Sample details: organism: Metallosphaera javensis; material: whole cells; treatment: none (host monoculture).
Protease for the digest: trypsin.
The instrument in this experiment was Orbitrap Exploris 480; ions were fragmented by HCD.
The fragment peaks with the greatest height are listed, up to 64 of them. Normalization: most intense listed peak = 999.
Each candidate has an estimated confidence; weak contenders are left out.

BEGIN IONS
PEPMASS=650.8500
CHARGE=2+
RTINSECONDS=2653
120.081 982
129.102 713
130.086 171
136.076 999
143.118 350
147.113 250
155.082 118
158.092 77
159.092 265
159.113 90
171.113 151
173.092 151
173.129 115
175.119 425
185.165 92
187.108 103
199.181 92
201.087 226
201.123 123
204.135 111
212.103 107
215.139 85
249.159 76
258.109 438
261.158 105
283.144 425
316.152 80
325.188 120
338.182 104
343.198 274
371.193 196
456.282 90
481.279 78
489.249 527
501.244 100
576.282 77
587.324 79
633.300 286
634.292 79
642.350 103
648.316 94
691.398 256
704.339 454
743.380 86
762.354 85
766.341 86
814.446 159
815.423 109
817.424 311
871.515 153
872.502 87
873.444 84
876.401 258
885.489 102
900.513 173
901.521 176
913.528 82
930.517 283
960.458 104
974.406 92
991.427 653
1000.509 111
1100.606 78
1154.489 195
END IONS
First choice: AEGILIAGSPGMGK
Estimated confidence: almost certain, 99%
Not ruled out: none
Mods: none; Theoretical neutral mass: 1299.6857 Da; Mass error: -0.2 ppm; Cleavages seen: 10 of 13; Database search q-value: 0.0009; Precursor neutral mass: 1299.685 Da; Order not fixed by the main ion series: A1-E2, P10-M12
Fragment ions: 129.10 y1-H2O, 130.09 y1-NH3, 147.11 y1, 173.09 a2, 187.11 y2-NH3, 201.09 b2, 204.14 y2, 258.11 b3, 343.20 a4, 371.19 b4, 489.25 y5, 576.28 y6, 633.30 y7, 704.34 y8, 817.42 y9, 930.52 y10, 1100.61 y12
Likely also present: FYDNNFYYR, charge 2, m/z 651.28; its peaks: 175.12 y1, 338.18 y2, 501.24 y3, 648.32 y4, 762.35 y5, 876.40 y6, 991.43 y7, 1154.49 y8